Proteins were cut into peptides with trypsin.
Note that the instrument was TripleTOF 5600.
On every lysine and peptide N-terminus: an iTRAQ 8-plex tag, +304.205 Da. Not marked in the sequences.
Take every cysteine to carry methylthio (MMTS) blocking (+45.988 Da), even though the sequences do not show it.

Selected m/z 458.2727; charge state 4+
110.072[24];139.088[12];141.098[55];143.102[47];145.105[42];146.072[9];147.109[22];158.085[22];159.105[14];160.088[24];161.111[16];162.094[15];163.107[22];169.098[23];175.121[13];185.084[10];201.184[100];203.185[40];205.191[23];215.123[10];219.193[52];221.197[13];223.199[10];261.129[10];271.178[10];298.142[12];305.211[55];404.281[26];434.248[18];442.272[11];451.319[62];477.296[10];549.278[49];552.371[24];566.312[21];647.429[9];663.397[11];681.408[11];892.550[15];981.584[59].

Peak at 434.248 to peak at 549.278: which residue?
The step is 115.030; aspartate (D) has residue mass 115.027 and matches it.

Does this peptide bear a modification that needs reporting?
Nope.

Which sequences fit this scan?
EDKPAETK - firm, 99%

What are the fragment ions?
298.14 -> int. PAE; 305.21 -> tag ion; 434.25 -> b1; 451.32 -> y1; 549.28 -> b2; 552.37 -> y2; 663.40 -> y3-H2O; 681.41 -> y3; 981.58 -> b3

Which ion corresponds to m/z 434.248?
m/z: 434.248 | Ion: b1 | Description: the first residue (E), charge 1+

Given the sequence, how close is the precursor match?
The deviation from the calculated m/z of 458.2738 is -2.5 ppm.